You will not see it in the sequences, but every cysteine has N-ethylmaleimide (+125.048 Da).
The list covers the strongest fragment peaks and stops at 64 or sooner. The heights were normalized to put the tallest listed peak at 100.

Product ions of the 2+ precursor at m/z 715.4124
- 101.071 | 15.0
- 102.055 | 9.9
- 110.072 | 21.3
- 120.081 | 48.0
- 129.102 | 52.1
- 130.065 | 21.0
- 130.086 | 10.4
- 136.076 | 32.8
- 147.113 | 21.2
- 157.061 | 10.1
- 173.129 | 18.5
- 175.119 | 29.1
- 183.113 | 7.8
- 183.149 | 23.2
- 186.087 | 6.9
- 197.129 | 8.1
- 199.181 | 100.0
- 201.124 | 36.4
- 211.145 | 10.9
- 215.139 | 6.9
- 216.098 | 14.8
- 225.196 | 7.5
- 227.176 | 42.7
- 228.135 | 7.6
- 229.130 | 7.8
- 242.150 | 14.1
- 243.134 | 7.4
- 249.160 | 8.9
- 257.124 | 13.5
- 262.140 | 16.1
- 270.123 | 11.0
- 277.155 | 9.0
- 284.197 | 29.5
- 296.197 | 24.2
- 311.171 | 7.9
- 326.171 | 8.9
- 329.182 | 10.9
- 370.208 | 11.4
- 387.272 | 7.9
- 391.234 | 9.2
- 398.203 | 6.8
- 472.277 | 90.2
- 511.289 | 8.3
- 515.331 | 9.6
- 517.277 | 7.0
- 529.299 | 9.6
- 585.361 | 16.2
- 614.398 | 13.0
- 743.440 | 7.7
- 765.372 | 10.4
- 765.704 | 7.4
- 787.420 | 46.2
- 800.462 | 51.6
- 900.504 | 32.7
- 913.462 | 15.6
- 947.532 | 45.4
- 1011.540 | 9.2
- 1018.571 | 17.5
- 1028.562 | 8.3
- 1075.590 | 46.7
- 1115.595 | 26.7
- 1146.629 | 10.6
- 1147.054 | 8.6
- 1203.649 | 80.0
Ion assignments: immonium Q at 101.071 | immonium E at 102.055 | immonium F at 120.081 | y1 at 175.119 | internal-GAG at 186.087 | a2 at 199.181 | b2 at 227.176 | internal-VQ at 228.135 | internal-QL at 242.150 | internal-GAGA at 257.124 | b3 at 284.197 | y3 at 387.272 | y4 at 515.331 | y10-H2O++ at 529.299 | y5 at 614.398 | y6 at 743.440 | y7 at 800.462 | y8 at 947.532 | y9 at 1018.571 | y10 at 1075.590 | y11 at 1146.629 | y12 at 1203.649
Proposed peptide: LIGAGAFGEVQLVR, 0.99
PTMs: none; Molecular formula: C65H108N18O18; Calculated monoisotopic mass: 1428.8089 Da; Error: +0.9 ppm; Backbone bonds with an ion: 11 of 13; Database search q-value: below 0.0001; Stretches of unproven order: L12-V13

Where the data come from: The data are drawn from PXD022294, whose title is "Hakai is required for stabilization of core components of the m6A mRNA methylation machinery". This sample is of Drosophila melanogaster origin. Experimental condition: strain: S2R+; material: cells; genotype: control knockdown (lacZ dsRNA). Proteolytic enzyme: trypsin. MS instrument: Q Exactive Plus | fragmentation: HCD.